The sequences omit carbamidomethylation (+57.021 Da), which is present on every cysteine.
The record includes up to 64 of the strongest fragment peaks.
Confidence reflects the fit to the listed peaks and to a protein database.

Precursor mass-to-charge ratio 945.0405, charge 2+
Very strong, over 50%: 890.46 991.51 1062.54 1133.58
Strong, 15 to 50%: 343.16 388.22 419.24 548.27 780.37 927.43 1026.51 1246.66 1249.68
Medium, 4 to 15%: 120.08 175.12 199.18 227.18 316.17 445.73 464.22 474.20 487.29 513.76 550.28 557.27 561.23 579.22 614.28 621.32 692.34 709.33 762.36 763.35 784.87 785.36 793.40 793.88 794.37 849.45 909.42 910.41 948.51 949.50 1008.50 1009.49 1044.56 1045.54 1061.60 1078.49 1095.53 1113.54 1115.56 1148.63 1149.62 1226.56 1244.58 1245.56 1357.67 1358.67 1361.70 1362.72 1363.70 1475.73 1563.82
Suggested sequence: ILVNSITSLVNTFVPSGK (0.99)
PTMs: none
Molecular formula: C86H145N21O26
Theoretical neutral mass: 1888.0670 Da
Intensity explained: 15%
Backbone bonds with an ion: 8 of 17
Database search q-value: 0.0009
Protein: Acid ceramidase (Asah1, Q9WV54)
Residues: 74-91
Measured neutral mass: 1888.066 Da
Order not fixed by the main ion series: V3-I6, N11-F13, P15-K18
Identified fragments: 388.22 y4, 487.29 y5, 849.45 y8, 948.51 y9, 1061.60 y10, 1148.63 y11, 1249.68 y12, 227.18 b2, 199.18 a2, 120.08 imm F

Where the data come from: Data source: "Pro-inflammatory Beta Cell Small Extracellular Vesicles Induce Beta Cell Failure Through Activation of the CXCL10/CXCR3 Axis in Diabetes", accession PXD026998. This one is from Mus musculus. The sample: strain: MIN6; material: small extracellular vesicles from beta cells. The digestion used trypsin. The instrument was Orbitrap Fusion Lumos, and the fragmentation method was HCD.